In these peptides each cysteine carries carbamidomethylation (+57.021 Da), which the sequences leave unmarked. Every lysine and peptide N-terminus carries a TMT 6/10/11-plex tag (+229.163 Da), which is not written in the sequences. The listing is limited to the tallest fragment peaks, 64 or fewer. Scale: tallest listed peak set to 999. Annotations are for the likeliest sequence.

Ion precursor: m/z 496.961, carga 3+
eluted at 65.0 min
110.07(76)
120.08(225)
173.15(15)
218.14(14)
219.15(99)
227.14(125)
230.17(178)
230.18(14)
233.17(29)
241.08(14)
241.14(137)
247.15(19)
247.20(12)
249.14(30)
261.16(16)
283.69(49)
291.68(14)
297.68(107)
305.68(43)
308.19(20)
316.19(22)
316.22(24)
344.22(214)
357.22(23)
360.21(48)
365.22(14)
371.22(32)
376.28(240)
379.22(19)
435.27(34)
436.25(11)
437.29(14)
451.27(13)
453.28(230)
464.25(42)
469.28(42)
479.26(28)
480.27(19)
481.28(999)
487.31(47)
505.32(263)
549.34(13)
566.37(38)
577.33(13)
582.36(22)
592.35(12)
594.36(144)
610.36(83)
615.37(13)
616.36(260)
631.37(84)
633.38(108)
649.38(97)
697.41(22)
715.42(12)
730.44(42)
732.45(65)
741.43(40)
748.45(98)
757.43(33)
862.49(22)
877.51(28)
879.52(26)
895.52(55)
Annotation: -
First choice: no reliable match
Measured neutral mass: 1487.861 Da

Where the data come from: The biological source of the sample is Desulfitobacterium hafniense DCB-2. Sample details: strain: DCB-2; material: cells; extract: OFF-Gel peptide fraction; fraction: 09. Protein cleavage by trypsin. For these measurements the instrument was Orbitrap Fusion Lumos and fragmentation was done by HCD.